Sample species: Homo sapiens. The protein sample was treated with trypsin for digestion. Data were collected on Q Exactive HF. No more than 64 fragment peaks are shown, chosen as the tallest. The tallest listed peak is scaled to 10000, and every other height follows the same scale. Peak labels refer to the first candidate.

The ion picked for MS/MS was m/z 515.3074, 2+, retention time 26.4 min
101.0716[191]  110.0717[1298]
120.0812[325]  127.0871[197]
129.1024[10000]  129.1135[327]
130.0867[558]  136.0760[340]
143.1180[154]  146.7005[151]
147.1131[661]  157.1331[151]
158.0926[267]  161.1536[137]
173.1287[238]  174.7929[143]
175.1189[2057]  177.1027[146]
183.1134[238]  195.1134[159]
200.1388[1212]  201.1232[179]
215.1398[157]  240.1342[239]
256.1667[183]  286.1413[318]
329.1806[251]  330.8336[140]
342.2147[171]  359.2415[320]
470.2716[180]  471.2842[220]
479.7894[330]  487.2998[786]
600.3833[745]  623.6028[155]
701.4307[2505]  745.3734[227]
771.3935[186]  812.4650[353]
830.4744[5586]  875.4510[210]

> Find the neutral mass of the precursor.
1028.600 Da, the result of (m/z minus 1.00728) times 2.

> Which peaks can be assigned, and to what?
y1	175.1189
y3	359.2415
y4	487.2998
y5	600.3833
y6	701.4307
y7	830.4744
y8++	479.7894
b2	200.1388
b3	329.1806
y1-NH3	158.0926
y3-NH3	342.2147
y4-NH3	470.2716
y7-H2O	812.4650
b2-NH3	183.1134
internal TI	215.1398
Q immonium	101.0716
R immonium	129.1135

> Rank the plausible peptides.
AKETIQALR
Estimated confidence: near certain, 99%
Other candidates: none close

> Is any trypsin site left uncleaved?
missed=1; after K2.

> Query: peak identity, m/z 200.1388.
Identity of m/z 200.1388: b2 - the first 2 residues (AK), charge 1+.

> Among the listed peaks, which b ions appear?
b2 and b3.